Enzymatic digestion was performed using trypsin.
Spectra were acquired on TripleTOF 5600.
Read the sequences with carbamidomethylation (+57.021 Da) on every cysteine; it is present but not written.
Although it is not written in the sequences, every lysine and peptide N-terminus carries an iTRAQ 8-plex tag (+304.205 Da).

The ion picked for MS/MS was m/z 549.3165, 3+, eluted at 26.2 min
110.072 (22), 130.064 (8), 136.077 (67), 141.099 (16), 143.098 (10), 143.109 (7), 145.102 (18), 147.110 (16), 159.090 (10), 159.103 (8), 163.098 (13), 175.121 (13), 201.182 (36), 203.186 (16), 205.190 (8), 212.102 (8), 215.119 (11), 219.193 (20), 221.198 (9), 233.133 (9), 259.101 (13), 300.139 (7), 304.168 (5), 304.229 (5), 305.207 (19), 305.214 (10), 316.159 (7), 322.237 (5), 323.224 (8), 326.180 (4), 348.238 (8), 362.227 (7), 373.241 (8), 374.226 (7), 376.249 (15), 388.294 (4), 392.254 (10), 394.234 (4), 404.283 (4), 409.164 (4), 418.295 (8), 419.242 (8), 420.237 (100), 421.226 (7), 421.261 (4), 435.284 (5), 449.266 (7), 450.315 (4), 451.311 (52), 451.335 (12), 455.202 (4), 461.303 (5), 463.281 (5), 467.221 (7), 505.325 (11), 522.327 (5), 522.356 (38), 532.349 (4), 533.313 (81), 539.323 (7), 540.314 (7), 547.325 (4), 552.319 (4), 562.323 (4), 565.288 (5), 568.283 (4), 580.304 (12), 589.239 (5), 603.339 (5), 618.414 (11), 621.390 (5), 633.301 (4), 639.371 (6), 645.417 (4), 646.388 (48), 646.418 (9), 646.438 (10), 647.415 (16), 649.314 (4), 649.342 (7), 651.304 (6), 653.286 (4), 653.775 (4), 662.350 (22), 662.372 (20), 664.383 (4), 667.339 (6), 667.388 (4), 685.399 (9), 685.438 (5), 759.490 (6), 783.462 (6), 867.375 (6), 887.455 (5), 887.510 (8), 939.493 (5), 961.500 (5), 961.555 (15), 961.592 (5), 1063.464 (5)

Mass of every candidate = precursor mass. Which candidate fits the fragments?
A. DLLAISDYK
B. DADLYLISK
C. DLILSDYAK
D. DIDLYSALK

C = DLILSDYAK. Match counts for b and y ions: 4 for A, 2 for B, 9 for C and 3 for D.

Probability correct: 99%
Fragment assignments: y1+ 451.31, y2+ 522.36, y3+ 685.40, y5+ 887.46, b1+ 420.24, b2+ 533.31, b3+ 646.42, b4+ 759.49, b6+ 961.56, a1+ 392.25, a2+ 505.33, a3+ 618.41, imm(Y) 136.08, cleaved tag 305.21